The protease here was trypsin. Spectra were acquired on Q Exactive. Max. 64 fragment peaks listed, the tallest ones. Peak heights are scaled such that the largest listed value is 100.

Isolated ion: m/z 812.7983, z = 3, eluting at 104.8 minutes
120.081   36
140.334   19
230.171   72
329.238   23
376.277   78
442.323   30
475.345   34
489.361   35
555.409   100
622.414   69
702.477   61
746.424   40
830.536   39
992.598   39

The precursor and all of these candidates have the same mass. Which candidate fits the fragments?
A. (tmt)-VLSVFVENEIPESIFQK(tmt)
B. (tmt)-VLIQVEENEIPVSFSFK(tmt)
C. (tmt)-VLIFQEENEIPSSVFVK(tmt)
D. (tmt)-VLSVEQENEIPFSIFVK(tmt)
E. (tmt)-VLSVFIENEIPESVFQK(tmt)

Answer: C, (tmt)-VLIFQEENEIPSSVFVK(tmt). How many b and y ions does each candidate match? 3 for A, 4 for B, 9 for C, 5 for D and 3 for E.

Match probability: 90%
Interpreted peaks: F immonium 120.08, tag ion 230.17, b1 329.24, y1 376.28, b2 442.32, y2 475.35, b3 555.41, y3 622.41, b4 702.48, b5 830.54, y7 992.60